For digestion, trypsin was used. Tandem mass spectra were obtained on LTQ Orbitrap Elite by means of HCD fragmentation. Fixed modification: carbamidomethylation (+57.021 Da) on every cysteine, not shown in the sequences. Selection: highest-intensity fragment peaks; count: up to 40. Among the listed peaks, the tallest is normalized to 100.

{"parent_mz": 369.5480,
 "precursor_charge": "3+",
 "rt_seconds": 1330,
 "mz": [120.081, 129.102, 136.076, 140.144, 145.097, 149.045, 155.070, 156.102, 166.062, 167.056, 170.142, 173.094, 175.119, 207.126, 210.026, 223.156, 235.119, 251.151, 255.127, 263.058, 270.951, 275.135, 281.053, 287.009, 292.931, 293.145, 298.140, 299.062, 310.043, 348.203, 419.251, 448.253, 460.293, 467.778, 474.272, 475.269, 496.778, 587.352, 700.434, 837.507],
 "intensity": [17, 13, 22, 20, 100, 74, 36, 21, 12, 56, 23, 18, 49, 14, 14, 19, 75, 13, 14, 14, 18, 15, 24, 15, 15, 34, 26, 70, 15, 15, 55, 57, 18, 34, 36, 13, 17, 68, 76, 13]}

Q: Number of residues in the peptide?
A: 10 residues long.

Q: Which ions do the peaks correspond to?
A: y1 +R at 175.119, y4 +AVE at 474.272, y5 +I at 587.352, y6 +I at 700.434, y7 +H at 837.507, y7(2+) at 419.251, y8(2+) +P at 467.778, b2 +TA at 173.094, a2 at 145.097, internal PHI at 348.203

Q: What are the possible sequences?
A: TAPHIIAVER
Confidence: 99%

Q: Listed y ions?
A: y1, y4, y5, y6, y7 and y8.

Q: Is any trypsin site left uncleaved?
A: There are none.

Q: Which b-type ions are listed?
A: b2.